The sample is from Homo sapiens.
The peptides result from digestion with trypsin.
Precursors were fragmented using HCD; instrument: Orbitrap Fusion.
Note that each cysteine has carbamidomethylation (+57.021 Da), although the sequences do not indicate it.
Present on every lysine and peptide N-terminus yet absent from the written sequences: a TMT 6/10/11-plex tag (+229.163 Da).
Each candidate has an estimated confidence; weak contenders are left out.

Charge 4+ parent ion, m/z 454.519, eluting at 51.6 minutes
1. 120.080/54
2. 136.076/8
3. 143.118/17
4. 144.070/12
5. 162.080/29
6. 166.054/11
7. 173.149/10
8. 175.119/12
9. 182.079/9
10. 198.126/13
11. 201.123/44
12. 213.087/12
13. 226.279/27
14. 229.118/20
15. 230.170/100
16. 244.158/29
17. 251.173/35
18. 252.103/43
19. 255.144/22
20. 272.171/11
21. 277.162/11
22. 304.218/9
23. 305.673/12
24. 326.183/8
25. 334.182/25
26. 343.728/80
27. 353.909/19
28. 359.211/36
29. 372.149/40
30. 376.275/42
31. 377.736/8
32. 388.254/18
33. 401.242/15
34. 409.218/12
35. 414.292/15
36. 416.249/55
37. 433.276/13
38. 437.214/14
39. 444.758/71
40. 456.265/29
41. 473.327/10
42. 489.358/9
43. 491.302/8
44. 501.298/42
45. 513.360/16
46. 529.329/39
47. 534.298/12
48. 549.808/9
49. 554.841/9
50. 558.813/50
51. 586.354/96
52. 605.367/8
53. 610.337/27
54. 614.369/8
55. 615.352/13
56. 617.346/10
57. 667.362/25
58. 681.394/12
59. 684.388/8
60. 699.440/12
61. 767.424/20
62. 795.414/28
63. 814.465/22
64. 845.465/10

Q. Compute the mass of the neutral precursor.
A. 1814.047 Da, obtained as 4 × (m/z − 1.00728).

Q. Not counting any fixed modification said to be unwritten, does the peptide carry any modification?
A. Yes. To report: deamidation on N8.

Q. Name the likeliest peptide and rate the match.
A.
1) WIGLDLSN(+0.98)GKPR, 0.99

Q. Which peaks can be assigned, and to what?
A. 175.119 -> y1 | 272.171 -> y2 | 343.728 -> y4 2+ | 401.242 -> y5 2+ | 444.758 -> y6 2+ | 501.298 -> y7 2+ | 558.813 -> y8 2+ | 615.352 -> y9 2+ | 416.249 -> b1 | 529.329 -> b2 | 586.354 -> b3 | 699.440 -> b4 | 814.465 -> b5 | 255.144 -> y2-NH3 | 549.808 -> y8-H2O 2+ | 388.254 -> a1 | 617.346 -> SN(+0.98)GK internal | 230.170 -> whole tag